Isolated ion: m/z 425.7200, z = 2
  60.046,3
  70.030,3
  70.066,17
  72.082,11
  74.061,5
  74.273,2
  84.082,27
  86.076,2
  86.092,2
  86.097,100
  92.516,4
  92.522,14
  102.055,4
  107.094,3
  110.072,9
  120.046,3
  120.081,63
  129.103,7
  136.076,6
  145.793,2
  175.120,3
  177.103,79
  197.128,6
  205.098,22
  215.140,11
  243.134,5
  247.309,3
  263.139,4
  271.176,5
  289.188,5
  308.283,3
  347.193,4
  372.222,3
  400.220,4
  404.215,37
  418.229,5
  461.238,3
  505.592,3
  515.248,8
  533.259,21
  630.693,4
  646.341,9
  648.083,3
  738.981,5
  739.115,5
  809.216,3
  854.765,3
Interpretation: GFLEQEK
Estimated confidence: 0.55
Competing matches: FGIQEEK 0.20; something else 0.25
More than one sequence is compatible with the scan.
Assigned peaks (first sequence):
- immonium K-NH3, 84.082
- immonium L/I, 86.097
- immonium E, 102.055
- immonium F, 120.081
- y1-H2O, 129.103
- a2, 177.103
- b2, 205.098
- internal-LE-CO, 215.140
- internal-LE, 243.134
- y3, 404.215
- y4-H2O, 515.248
- y4, 533.259
- y5, 646.341

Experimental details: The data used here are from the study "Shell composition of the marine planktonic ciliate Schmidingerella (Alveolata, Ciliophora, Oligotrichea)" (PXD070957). The study identifies the proteins that make up the shell of the tintinnid ciliate Schmidingerella. Shells from a monoclonal culture were digested with different proteases, and the peptides were sequenced de novo by tandem MS and matched to a single-cell transcriptome-derived reference proteome. Digest samples differ only in the protease used, with no biological replication. Sample details: organism: Schmidingerella; strain: SPMC 176; material: shells; medium: artificial seawater with f/2 medium, fed Heterocapsa triquetra and Isochrysis galbana; extract: proteinase K then trypsin digest. The protease used was trypsin. Spectra were acquired by HCD fragmentation; the instrument was Q Exactive.